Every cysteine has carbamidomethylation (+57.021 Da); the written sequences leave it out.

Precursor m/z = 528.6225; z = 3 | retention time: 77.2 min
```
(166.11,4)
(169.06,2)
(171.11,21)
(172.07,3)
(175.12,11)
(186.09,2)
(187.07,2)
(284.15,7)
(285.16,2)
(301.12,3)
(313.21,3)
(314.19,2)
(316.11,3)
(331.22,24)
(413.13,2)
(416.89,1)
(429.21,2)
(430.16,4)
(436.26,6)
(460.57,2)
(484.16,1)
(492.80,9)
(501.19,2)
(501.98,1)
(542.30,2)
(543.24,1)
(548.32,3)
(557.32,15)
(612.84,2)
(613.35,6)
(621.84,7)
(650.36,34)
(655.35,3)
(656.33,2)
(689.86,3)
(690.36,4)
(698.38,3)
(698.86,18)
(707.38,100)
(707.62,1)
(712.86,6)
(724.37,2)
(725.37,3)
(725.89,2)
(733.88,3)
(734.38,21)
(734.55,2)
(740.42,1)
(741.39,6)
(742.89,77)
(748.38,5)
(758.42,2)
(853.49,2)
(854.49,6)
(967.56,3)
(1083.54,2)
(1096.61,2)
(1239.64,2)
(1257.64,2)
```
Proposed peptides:
1. VANGEEILQAIDRR [0.99]
Modified residues: none
Elemental formula: C66H114N22O23
Error: +1.9 ppm
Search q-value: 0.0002
From protein: phosphoglycerate mutase (2,3-diphosphoglycerate-independent) (RvY_03753-1, A0A1D1UST7)
Organism: Ramazzottius varieornatus
Precursor neutral mass: 1582.846 Da
Stretches of unproven order: Q9-D12
Fragment annotation:
y1	175.12
y2	331.22
y2++	166.11
y6	758.42
y7++	436.26
y8++	492.80
y9++	557.32
y10++	621.84
y11++	650.36
y12++	707.38
y13++	742.89
b2	171.11
b3	285.16
y2-H2O	313.21
y2-NH3	314.19
y4-NH3	542.30
y5-NH3	613.35
y6-H2O	740.42
y6-NH3	741.39
y7-H2O	853.49
y7-NH3	854.49
y8-NH3	967.56
y9-NH3	1096.61
y9-H2O++	548.32
y10-H2O++	612.84
y12-NH3++	698.86
y13-H2O++	733.88
y13-NH3++	734.38
internal GE-H2O	169.06
internal NG	172.07
internal AN	186.09
internal GE	187.07
internal NGE	301.12
internal GEE	316.11
internal NGEE	430.16

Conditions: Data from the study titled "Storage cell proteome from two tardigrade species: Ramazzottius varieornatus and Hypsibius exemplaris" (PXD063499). Species listed for the study: Ramazzottius varieornatus and Hypsibius exemplaris. Sample conditions: material: storage cells; treatment: starved 48 h. Proteolytic enzyme: trypsin. Fragmentation was carried out by HCD, with Orbitrap Exploris 480 as the instrument.